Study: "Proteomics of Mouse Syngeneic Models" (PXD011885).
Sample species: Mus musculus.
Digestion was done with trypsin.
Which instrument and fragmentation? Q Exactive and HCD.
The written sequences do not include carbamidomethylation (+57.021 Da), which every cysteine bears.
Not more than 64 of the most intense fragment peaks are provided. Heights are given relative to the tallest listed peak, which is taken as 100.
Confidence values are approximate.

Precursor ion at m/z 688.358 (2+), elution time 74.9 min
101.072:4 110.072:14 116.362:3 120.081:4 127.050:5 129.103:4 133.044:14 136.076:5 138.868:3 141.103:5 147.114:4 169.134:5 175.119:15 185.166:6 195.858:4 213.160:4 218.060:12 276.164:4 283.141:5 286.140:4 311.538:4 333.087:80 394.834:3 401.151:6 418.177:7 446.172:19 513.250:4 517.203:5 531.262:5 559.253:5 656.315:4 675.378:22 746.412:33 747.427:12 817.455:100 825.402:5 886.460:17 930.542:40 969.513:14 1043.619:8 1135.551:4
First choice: CGDLLAASQVVSR
Reliability: almost certain
Modifications: only the fixed ones
Chemical formula: C56H98N18O20S
Matched intensity: 71%
Backbone bonds with an ion: 7 of 12
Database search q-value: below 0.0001
From protein: Nuclear pore complex protein Nup93 (Nup93, Q8BJ71)
Residues: 328-340
Order taken from the database: C1-G2, S8-S12
Peaks accounted for: 175.119 (y1), 675.378 (y6), 746.412 (y7), 817.455 (y8), 930.542 (y9), 1043.619 (y10), 218.060 (b2), 333.087 (b3), 446.172 (b4), 559.253 (b5), 133.044 (a1), 418.177 (a4), 531.262 (a5), 286.140 (GDL internal), 101.072 (imm Q)